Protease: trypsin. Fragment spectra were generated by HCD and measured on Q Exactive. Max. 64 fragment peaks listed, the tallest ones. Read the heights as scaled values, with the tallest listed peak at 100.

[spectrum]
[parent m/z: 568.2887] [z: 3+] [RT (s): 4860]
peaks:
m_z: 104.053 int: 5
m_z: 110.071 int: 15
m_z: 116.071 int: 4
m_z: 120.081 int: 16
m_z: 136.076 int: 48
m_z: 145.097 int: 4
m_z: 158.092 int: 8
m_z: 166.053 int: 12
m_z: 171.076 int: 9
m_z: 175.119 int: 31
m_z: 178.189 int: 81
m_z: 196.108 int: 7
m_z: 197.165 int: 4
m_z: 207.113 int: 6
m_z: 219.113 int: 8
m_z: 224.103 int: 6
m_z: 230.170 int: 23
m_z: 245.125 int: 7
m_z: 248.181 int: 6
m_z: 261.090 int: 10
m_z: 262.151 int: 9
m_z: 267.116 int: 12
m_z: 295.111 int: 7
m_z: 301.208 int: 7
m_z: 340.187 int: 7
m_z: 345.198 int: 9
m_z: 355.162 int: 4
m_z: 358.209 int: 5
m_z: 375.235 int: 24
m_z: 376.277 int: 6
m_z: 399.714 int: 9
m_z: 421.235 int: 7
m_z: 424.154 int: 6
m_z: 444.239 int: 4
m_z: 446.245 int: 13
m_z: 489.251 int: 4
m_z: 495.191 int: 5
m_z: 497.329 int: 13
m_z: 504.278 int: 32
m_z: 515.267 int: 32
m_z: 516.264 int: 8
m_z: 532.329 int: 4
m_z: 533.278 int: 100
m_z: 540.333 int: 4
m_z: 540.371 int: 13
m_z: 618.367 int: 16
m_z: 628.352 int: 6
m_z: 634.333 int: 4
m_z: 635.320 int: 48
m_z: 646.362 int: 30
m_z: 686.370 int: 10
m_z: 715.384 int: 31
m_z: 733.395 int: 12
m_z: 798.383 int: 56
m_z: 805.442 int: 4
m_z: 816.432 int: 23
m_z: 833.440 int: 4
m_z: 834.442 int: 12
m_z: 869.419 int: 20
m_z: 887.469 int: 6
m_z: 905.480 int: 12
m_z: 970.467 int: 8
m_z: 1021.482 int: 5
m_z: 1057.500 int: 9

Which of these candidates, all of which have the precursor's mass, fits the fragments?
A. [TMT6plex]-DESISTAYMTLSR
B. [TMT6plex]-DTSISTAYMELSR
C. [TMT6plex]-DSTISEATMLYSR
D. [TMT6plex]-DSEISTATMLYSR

B
The b and y ions that match come to 4 for A, 16 for B, 8 for C and 3 for D.

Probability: 0.99
Marked peaks: 533.278: b3, 798.383: y6, 136.076: immonium Y, 635.320: y5, 504.278: y4, 515.267: b3-H2O, 715.384: b5-H2O, 175.119: y1, 646.362: b4, 375.235: y3, 230.170: tag ion, 816.432: b6-H2O, 869.419: y7, 618.367: a4, 446.245: b2, 905.480: b7, 267.116: int. YM-CO, 733.395: b5, 834.442: b6, 261.090: int. ME, 262.151: y2, 345.198: b1, 1057.500: y9, 970.467: y8, 158.092: y1-NH3, 245.125: y2-NH3, 295.111: int. YM, 424.154: int. YME, 628.352: b4-H2O, 887.469: b7-H2O, 358.209: y3-NH3, 104.053: immonium M, 495.191: int. AYME